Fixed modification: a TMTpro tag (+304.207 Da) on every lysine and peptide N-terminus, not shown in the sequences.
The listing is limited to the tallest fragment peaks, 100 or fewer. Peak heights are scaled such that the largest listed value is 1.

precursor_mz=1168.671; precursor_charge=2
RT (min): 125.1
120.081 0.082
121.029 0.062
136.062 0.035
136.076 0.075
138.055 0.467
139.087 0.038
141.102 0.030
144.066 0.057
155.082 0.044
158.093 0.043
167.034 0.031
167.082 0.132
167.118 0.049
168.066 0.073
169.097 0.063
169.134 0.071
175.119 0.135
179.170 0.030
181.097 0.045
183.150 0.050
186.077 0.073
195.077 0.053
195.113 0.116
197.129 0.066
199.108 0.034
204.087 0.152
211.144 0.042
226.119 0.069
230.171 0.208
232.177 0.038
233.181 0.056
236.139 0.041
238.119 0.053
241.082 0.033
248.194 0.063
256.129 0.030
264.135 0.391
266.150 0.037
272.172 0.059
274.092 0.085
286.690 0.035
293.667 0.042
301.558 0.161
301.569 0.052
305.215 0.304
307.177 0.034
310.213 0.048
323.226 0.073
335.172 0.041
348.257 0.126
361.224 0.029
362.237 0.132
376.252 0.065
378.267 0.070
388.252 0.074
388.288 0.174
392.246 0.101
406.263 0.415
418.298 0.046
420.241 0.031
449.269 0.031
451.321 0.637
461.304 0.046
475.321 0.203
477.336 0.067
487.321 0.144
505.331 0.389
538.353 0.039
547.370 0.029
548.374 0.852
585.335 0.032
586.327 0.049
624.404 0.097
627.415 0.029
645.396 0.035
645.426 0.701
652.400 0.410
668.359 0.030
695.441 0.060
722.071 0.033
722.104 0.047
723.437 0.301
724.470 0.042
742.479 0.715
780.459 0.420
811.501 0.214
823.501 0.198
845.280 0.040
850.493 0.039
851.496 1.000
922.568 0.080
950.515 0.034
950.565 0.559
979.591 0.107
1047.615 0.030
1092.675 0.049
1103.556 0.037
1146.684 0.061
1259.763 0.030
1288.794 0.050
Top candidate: TVFAGAVPVLPAS[+79.9663]PPPK
Confidence: 99%
Mods: phosphorylation on S13 | Matched intensity: 65% | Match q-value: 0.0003 | From protein: Epidermal growth factor receptor substrate 15-like 1 (Eps15l1, Q60902) | Residues: 217-233 | Organism: Mus musculus | Precursor neutral mass: 2335.327 Da | Order not shown by the fragments: P11-S13
Matched peaks: 120.081 imm(F) | 141.102 int(PA-CO) | 167.118 int(PP-CO) | 169.097 int(PA) | 169.134 int(VP-CO) | 183.150 int(LP-CO) | 195.113 int(PP) | 197.129 int(VP) | 211.144 int(LP) | 305.215 tag ion | 310.213 int(PVL) | 378.267 a1 | 406.263 b1 | 451.321 y1 | 477.336 a2 | 487.321 b2-H2O | 505.331 b2 | 548.374 y2 | 624.404 a3 | 627.415 y3-H2O | 645.426 y3 | 652.400 b3 | 695.441 a4 | 723.437 b4 | 724.470 y4-H2O | 742.479 y4 | 780.459 b5 | 811.501 y5-H3PO4 | 823.501 a6 | 851.496 b6 | 922.568 a7 | 950.565 b7 | 979.591 y7-H3PO4 | 1047.615 b8 | 1092.675 y8-H3PO4 | 1146.684 b9 | 1259.763 b10 | 1288.794 y10-H3PO4

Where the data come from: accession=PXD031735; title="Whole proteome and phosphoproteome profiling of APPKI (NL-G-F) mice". The biological material was derived from Mus musculus. Conditions of this sample: material: brain. The digest was prepared with trypsin. Instrument: Q Exactive HF (fragmentation by HCD).